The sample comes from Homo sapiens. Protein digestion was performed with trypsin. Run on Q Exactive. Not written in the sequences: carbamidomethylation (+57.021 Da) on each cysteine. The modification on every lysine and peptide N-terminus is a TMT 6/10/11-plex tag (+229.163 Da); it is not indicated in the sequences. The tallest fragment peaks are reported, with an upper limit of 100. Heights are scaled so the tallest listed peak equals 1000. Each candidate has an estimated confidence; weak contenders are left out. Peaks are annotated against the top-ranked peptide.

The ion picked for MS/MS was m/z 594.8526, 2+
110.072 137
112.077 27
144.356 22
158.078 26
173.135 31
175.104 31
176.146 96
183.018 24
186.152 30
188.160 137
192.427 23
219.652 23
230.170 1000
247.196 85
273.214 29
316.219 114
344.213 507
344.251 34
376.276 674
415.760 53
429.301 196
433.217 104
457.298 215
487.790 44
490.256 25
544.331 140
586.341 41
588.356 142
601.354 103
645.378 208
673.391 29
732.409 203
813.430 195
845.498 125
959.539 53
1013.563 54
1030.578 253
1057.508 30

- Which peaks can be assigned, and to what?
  {"376.276": "y1 +K", "588.356": "y3 +PD", "645.378": "y4 +G", "732.409": "y5 +S", "845.498": "y6 +L", "344.213": "b1 +N", "457.298": "b2 +L", "544.331": "b3 +S", "601.354": "b4 +G", "813.430": "b6 +PD", "316.219": "a1", "429.301": "a2", "586.341": "precursor-17^2", "230.170": "cleaved tag"}

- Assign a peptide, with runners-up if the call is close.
  NLSGPDK [0.99]

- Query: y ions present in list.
  y1, y3, y4, y5 and y6.

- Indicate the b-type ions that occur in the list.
  b1, b2, b3, b4 and b6.

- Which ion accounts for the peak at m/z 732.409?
  The ion observed at m/z 732.409 is y5. It represents the last 5 residues (SGPDK), charge 1+.